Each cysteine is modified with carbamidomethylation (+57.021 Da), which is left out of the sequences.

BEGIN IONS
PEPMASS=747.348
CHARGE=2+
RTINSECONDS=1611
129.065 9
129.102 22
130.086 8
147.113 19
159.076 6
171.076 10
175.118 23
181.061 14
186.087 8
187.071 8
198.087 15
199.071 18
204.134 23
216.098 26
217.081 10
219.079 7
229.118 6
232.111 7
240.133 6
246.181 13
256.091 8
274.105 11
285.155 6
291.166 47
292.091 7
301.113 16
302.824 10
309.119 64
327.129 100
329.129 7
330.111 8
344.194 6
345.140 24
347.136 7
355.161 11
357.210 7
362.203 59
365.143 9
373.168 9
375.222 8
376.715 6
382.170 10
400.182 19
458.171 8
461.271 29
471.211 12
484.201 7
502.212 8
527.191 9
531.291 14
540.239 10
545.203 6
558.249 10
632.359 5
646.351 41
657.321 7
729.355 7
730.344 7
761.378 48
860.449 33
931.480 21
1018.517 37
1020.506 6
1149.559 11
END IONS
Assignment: ESQMSAVDGQVASGK
Reliability: firm, 99%
Chemical formula: C59H100N18O25S | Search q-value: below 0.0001 | Neutral mass: 1492.681 Da | Residues the ladder does not order: E1-S2, G9-Q10
Assignments: 129.102 = y1-H2O, 130.086 = y1-NH3, 147.113 = y1, 159.076 = int. SA, 186.087 = int. GQ, 198.087 = int. SQ-H2O, 199.071 = b2-H2O, 204.134 = y2, 216.098 = int. SQ, 217.081 = b2, 219.079 = int. MS, 285.155 = int. GQV, 291.166 = y3, 301.113 = int. DGQ, 327.129 = b3-H2O, 329.129 = int. SQM-H2O, 344.194 = y4-H2O, 345.140 = b3, 347.136 = int. SQM, 362.203 = y4, 400.182 = int. VDGQ, 458.171 = b4-H2O, 461.271 = y5, 545.203 = b5-H2O, 646.351 = y7, 761.378 = y8, 860.449 = y9, 931.480 = y10, 1018.517 = y11, 1149.559 = y12

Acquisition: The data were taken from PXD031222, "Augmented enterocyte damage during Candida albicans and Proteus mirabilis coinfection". Species listed for the study: Candida albicans and Proteus mirabilis HI4320. Recorded for this sample: strain: HI4320; medium: KBM cell culture medium; treatment: none (unconditioned medium); time: 5 h. Enzymatic digestion was performed using trypsin. Spectrometer: Q Exactive HF.